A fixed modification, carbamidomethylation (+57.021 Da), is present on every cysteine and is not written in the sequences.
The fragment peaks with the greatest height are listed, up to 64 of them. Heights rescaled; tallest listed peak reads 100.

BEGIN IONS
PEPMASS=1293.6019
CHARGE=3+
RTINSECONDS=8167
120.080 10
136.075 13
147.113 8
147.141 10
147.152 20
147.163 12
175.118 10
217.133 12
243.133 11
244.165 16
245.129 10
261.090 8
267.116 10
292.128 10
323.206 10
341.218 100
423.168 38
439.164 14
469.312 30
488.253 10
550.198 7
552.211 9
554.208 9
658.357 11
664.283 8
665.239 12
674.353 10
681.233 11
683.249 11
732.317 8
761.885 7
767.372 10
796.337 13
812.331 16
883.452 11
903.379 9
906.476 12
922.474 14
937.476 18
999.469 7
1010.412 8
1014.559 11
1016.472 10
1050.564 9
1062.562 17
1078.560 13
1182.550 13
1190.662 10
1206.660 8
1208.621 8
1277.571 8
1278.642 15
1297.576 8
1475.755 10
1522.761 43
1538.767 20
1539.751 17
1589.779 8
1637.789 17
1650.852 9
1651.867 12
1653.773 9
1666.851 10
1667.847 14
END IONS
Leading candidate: EMYQMITM(ox)GGNAELELVDSLDPFSEGVTFSVMPPK, 0.80; alternatively EMYQM(ox)ITMGGNAELELVDSLDPFSEGVTFSVMPPK, 0.05
These differ only in where the modification sits.
Taxon: Saccharomyces cerevisiae
Ions assigned for the leading candidate:
147.113  y1
244.165  y2
341.218  y3
658.357  y6
906.476  y8
1062.562  y10
1278.642  y12
1522.761  y14
761.885  y14^2
1637.789  y15
261.090  b2
552.211  b4
683.249  b5
796.337  b6
323.206  y3-H2O
1589.779  y30-H2O^2
665.239  b5-H2O
423.168  int. MYQ
554.208  int. MYQM
120.080  imm(F)
136.075  imm(Y)

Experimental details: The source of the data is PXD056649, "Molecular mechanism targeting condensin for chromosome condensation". The specimen is from Saccharomyces cerevisiae. Crosslinking mass spectrometry of recombinant budding yeast proteins to map how the shugoshin Sgo1 binds the condensin subunit Ycg1. Full-length Sgo1 with the condensin holo-complex, and an Sgo1 fragment (350-590) with a Ycg1-Brn1 subcomplex, were crosslinked with BS3 or EDC and the crosslinked bands were digested and analysed. Sample details: material: recombinant full-length Sgo1 with condensin holo-complex; treatment: BS3 crosslinking; extract: gel band, GluC then trypsin digest. Protease: trypsin. Spectrometer: Orbitrap Fusion Lumos.